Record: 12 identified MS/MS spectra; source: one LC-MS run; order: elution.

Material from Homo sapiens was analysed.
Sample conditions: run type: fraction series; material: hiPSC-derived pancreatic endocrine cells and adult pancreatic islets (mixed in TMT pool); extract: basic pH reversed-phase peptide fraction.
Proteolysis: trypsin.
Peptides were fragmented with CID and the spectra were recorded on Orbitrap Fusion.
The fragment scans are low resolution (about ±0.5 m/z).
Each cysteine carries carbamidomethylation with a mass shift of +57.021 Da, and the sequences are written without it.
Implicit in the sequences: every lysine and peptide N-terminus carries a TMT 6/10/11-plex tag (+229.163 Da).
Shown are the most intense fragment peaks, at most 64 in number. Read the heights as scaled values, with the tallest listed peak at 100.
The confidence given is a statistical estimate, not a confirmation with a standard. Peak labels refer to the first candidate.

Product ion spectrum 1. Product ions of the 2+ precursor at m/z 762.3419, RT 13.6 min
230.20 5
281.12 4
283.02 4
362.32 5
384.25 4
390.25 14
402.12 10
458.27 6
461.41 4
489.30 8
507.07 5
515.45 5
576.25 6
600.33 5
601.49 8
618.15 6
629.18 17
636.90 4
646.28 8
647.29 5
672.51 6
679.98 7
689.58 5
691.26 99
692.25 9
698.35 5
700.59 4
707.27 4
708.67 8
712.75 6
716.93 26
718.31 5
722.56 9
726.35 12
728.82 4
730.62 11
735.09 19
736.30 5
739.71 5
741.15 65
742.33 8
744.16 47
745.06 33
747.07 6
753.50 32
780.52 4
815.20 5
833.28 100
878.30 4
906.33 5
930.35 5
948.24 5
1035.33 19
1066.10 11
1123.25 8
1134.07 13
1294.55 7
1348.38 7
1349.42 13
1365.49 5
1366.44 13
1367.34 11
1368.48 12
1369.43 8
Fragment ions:
ion	m/z
y4	458.27
y5	618.15
y7	833.28
y8	948.24
y9	1035.33
b1	390.25
b2	489.30
b3	576.25
b4	691.26
b6	906.33
b8	1123.25
b10	1349.42
y3-17	384.25
y5-18	600.33
y7-18	815.20
y8-18	930.35
a1	362.32
a6	878.30
parent-18^2+	753.50
b4 isotope	692.25
Peptide call: CVSDSQCGPER, probability 99%

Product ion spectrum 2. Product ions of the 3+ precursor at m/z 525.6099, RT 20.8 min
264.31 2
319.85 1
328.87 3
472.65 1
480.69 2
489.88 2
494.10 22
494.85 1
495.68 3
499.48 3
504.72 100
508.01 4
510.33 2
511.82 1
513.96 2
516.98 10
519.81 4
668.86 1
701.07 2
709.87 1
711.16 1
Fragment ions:
ion	m/z
y4^2+	264.31
y5^2+	328.87
b10^2+	701.07
y4-17	510.33
parent-18^3+	519.81
Peptide call: EAM[Oxidation]NVEEPVRR, probability 90%

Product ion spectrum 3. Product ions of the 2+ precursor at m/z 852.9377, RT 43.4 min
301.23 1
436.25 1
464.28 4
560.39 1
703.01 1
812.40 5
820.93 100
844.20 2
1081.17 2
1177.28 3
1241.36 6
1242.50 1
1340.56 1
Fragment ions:
ion	m/z
y8	1241.36
b2	464.28
a2	436.25
y8 isotope	1242.50
Peptide call: AYPNNYETM[Oxidation]K, probability 90%

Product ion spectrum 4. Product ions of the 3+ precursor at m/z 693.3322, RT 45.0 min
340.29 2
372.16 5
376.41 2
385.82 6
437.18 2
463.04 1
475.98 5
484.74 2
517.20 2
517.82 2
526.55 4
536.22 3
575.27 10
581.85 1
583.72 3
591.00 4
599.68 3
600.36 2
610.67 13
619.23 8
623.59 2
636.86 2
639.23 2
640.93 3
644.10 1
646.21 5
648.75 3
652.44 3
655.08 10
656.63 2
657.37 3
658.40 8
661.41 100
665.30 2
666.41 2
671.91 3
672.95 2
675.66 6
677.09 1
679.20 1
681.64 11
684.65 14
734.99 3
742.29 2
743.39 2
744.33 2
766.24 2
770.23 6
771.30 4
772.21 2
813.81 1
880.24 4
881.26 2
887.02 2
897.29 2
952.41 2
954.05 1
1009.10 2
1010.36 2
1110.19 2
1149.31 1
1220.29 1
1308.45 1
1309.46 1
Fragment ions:
ion	m/z
y4	536.22
y5	665.30
y7	880.24
y11^2+	655.08
y12^2+	734.99
b5	770.23
b5^2+	385.82
b9^2+	599.68
a5	742.29
b5 isotope	771.30
y7 isotope	881.26
Peptide call: GHGECPTTENTETFIR, probability 99%

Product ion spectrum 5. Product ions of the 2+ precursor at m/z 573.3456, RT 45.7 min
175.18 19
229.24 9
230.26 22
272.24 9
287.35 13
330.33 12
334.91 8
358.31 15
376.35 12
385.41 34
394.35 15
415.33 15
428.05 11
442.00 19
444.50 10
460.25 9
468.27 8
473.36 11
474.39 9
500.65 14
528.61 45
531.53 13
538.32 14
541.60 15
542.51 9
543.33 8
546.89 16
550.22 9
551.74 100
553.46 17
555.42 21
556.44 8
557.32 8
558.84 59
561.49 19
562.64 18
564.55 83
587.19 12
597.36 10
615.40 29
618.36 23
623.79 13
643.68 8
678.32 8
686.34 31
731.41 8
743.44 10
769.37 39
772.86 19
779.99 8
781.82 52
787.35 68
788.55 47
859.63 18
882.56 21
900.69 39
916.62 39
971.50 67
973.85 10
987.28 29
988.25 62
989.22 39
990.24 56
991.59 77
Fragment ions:
ion	m/z
y1	175.18
y4	460.25
y5	531.53
y6	618.36
y7	731.41
y9	859.63
b1	287.35
b2	358.31
b3	415.33
b4	528.61
b5	615.40
b6	686.34
b7	787.35
b8	900.69
b9	971.50
y2-17	229.24
b5-18	597.36
b8-18	882.56
a2	330.33
parent-18^2+	564.55
Peptide call: GAGLSATIAR, probability 99%

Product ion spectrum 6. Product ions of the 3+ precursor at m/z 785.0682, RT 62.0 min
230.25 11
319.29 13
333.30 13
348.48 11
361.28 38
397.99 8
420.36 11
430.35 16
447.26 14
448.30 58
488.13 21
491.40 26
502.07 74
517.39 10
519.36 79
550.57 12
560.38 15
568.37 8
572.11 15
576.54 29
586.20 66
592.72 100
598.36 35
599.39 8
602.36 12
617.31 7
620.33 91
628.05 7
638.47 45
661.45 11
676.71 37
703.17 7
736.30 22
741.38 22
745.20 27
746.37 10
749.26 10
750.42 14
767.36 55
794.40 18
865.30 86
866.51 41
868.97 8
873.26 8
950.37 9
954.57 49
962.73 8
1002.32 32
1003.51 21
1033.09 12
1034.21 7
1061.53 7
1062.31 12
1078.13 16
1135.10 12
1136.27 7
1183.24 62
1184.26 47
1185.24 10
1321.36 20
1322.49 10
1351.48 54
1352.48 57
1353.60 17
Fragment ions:
ion	m/z
y4	617.31
y10	1183.24
y10^2+	592.72
y11^2+	628.05
y12	1351.48
y12^2+	676.71
y13^2+	745.20
y18^2+	962.73
b4	598.36
b6	794.40
b7	865.30
b8	1002.32
b8^2+	502.07
b16^2+	868.97
b10^2+ or y16^3+	586.20
b4 isotope	599.39
b8 isotope	1003.51
y10 isotope	1184.26
y12 isotope	1352.48
Peptide call: EAPAPVAHPAPGGPEEQWQR, probability 90%

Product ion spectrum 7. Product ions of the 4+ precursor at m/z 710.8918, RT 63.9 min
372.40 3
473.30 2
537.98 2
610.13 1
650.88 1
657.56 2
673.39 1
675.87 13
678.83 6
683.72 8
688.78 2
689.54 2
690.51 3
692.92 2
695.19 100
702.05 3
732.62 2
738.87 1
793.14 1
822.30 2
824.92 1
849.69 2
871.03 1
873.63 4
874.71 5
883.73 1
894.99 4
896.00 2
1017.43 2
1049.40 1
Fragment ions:
ion	m/z
y2	473.30
y5^2+	372.40
y15^3+	683.72
b9^2+	689.54
Peptide call: M[Oxidation]SVTEGGIKYPETTEGGRPK, probability 90%

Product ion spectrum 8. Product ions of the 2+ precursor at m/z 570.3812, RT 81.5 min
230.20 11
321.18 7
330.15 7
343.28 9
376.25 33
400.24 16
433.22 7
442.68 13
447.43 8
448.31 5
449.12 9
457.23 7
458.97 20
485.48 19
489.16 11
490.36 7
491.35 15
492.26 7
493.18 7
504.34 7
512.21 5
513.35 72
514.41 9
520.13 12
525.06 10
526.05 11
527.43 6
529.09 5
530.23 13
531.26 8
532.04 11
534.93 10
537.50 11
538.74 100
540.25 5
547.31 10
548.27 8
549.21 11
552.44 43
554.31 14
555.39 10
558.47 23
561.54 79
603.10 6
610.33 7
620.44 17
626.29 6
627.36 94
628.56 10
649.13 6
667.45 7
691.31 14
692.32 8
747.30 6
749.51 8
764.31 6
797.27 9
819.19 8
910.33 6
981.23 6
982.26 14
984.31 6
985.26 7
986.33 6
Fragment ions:
ion	m/z
y1	376.25
y2	433.22
y3	530.23
y4	627.36
b1	343.28
b2	400.24
b3	513.35
b6	764.31
y3-18	512.21
a3	485.48
parent-18^2+	561.54
b3 isotope	514.41
y4 isotope	628.56
Peptide call: LGLPPGK, probability 98%

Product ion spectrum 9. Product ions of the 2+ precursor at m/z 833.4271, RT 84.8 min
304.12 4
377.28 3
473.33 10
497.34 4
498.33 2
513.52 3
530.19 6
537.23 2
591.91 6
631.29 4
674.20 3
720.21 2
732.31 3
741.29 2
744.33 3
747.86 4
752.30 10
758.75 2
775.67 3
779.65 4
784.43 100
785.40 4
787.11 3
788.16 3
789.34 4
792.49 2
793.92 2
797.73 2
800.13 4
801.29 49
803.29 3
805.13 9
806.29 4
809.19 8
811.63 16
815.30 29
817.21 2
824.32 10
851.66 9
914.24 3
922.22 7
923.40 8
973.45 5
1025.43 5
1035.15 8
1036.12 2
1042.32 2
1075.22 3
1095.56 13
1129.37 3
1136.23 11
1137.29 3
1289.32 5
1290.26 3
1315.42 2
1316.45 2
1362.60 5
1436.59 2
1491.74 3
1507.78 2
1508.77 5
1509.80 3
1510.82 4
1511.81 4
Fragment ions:
ion	m/z
y2	304.12
y4	530.19
y5	631.29
y6	744.33
y7	815.30
y8	914.24
y9	1042.32
y10	1129.37
b1	377.28
b2	537.23
b4	752.30
b5	851.66
b6	922.22
b7	1035.15
b8	1136.23
b10	1362.60
b11	1491.74
y9-17	1025.43
parent-18^2+	824.32
b7 isotope	1036.12
b8 isotope	1137.29
Peptide call: FCSQVALTPEER, probability 99%

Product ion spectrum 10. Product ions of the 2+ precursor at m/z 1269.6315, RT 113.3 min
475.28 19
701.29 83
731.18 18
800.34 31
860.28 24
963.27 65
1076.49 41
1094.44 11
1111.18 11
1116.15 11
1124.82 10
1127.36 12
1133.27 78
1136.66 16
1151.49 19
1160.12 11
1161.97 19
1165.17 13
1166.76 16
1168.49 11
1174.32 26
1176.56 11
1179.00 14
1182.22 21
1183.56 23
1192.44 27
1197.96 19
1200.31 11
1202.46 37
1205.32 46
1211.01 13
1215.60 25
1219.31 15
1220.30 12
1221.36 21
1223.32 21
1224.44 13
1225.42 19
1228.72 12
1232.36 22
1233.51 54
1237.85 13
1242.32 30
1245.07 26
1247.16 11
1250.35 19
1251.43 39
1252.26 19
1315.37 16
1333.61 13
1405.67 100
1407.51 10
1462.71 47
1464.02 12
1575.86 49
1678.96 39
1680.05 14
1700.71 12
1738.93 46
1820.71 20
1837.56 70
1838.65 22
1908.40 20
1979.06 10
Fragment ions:
ion	m/z
y4	475.28
y6	701.29
y7	800.34
y8	963.27
y9	1076.49
y10	1205.32
y12	1405.67
y15	1678.96
b5	731.18
b6	860.28
b9	1133.27
b11	1333.61
b12	1462.71
b13	1575.86
b14	1738.93
b10-18	1202.46
b15-17	1820.71
y15 isotope	1680.05
Peptide call: QNSATESADSIEIYVPEAQTR, probability 99%

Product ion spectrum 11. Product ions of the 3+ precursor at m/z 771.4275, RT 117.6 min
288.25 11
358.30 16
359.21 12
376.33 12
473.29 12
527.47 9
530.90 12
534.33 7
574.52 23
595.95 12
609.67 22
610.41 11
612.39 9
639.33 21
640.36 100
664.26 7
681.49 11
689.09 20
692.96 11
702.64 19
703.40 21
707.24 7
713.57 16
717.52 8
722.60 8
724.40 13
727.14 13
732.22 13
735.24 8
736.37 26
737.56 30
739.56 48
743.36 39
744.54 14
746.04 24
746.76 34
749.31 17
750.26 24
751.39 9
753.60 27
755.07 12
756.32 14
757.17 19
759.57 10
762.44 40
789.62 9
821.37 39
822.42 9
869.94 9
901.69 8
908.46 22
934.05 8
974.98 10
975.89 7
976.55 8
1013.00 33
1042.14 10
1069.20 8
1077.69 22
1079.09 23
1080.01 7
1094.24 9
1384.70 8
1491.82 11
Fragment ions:
ion	m/z
y2	288.25
y6	724.40
y7	821.37
y8	908.46
y13^2+	869.94
b5^2+	530.90
b8^2+	702.64
b9	1491.82
b9^2+	746.76
b14^2+	1013.00
y6-17	707.24
b9-18^2+	737.56
y7 isotope	822.42
Peptide call: NTEKESAWSPPPIEIR, probability 99%

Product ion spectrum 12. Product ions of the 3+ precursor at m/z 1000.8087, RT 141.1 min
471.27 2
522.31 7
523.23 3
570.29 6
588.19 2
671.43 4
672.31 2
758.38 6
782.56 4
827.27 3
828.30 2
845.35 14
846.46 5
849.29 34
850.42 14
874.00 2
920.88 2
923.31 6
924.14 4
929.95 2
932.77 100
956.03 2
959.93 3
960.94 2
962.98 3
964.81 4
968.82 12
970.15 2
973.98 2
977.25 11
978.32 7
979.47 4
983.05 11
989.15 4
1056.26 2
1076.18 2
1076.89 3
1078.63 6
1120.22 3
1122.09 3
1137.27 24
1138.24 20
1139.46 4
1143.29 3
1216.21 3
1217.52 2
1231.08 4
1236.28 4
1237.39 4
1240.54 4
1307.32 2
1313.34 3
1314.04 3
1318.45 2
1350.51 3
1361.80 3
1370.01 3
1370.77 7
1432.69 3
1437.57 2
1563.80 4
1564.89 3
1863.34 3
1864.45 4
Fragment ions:
ion	m/z
y4	522.31
y7	849.29
y8	977.25
y9	1137.27
y11	1350.51
y12	1437.57
y18^2+	1078.63
y19^2+	1122.09
b2	471.27
b3	570.29
b4	671.43
b5	758.38
b6	845.35
b11	1432.69
b12	1563.80
b15^2+	932.77
b22^2+	1370.01
b6-18	827.27
y4 isotope	523.23
b4 isotope	672.31
b6 isotope	846.46
y7 isotope	850.42
y8 isotope	978.32
y9 isotope	1138.24
b12 isotope	1564.89
Peptide call: LQVTSSPNCTDMSNVCQPTEFISR, probability 99%